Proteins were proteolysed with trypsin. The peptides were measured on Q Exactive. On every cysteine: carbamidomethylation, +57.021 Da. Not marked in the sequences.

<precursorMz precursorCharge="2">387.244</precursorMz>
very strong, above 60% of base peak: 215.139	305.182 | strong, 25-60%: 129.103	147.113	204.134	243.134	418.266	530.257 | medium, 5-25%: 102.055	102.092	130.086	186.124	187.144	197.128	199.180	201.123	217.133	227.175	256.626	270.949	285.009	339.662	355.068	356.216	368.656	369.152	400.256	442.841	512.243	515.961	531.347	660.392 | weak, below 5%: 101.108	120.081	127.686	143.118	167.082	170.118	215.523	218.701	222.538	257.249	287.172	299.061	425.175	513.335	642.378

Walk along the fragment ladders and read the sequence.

Precursor neutral mass is 772.473 Da (m/z 387.244, charge state 2+).

In the y series, reading runs from the C-terminus and begins at water plus a proton (19.018):
y1 147.113: +128.095 = K
y2 204.134: +57.021 = G
y3 305.182: +101.048 = T
y4 418.266: +113.084 = L/I
y5 531.347: +113.081 = L/I
y6 660.392: +129.045 = E
From the last y ion to the whole peptide (MH+): 113.09 = L/I

The b ladder begins at 1.007 (a proton) and is read from the N-terminus:
b2 243.134: +242.127 = a gap, perhaps E + L/I, or K + N
b3 356.216: +113.082 = L/I

The peptide matched here is IEILTGK; its mass is calculated as 772.469 Da. The ladders do not distinguish L from I.

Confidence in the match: 99%
Assignments: 305.18: y3; 215.14: a2; 204.13: y2; 129.10: y1-H2O; 243.13: b2; 418.27: y4; 147.11: y1; 531.35: y5; 660.39: y6; 186.12: y2-H2O; 102.06: imm(E); 130.09: y1-NH3; 199.18: IL-CO internal; 227.18: IL internal; 356.22: b3; 201.12: y4-NH3²⁺; 400.26: y4-H2O; 287.17: y3-H2O; 642.38: y6-H2O; 513.34: y5-H2O; 101.11: imm(K)